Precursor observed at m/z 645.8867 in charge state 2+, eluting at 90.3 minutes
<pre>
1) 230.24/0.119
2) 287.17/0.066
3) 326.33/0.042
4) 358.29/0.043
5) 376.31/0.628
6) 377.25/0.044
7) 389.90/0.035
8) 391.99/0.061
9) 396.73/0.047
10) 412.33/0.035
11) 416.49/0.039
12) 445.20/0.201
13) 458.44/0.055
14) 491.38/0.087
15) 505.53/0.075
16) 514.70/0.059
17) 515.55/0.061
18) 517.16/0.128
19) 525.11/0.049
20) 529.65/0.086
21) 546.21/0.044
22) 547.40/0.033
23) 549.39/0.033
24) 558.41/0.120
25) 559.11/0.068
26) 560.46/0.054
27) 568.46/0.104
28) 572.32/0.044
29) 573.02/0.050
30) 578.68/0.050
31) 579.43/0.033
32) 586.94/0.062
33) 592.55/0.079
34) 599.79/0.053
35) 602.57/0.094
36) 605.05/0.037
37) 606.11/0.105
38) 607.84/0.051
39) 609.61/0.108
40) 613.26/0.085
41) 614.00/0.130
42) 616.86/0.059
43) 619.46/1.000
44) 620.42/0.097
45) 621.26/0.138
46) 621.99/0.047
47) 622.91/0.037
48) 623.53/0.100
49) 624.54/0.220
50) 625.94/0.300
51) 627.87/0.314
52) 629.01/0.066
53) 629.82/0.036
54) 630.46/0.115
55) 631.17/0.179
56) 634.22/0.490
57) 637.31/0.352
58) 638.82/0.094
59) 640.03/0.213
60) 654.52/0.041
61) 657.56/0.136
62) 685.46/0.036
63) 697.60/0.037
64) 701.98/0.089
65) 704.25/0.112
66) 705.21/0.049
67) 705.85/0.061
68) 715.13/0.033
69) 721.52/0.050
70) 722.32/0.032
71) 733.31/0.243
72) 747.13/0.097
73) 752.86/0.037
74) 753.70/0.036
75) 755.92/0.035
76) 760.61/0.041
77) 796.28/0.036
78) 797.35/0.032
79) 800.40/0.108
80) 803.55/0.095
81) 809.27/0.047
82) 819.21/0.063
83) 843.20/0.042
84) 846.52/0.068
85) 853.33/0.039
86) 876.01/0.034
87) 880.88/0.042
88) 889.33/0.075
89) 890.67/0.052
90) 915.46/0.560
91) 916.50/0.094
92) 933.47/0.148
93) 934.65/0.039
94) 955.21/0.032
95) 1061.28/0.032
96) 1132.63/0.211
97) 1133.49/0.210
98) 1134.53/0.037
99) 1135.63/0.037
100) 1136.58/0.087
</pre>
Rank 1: (tmt)-AGSLELDK(tmt)
P(correct): 0.90
Monoisotopic mass: 1289.7597 Da; Precursor error: -0.6 ppm; Share of listed intensity explained: 24%; Cleavages seen: 5 of 7; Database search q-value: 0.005; From protein: Kinesin-like protein KIF11 (Kif11, Q6P9P6); Taxon: Mus musculus; Precursor neutral mass: 1289.759 Da; Order taken from the database: A1-G2, E5-L6
Annotated peaks: 376.31 [y1], 377.25 [y1 M+1], 445.20 [b3], 491.38 [y2], 558.41 [b4], 637.31 [p-18^2+], 733.31 [y4], 800.40 [b6], 846.52 [y5], 915.46 [b7], 933.47 [y6], 934.65 [y6 M+1]

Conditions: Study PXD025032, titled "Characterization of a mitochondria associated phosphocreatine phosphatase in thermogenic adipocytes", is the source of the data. Origin (species): Mus musculus. Cleaved with trypsin. Peptides were fragmented with CID and the spectra were recorded on Orbitrap Fusion Lumos. Fragment m/z values are accurate only to about 0.5.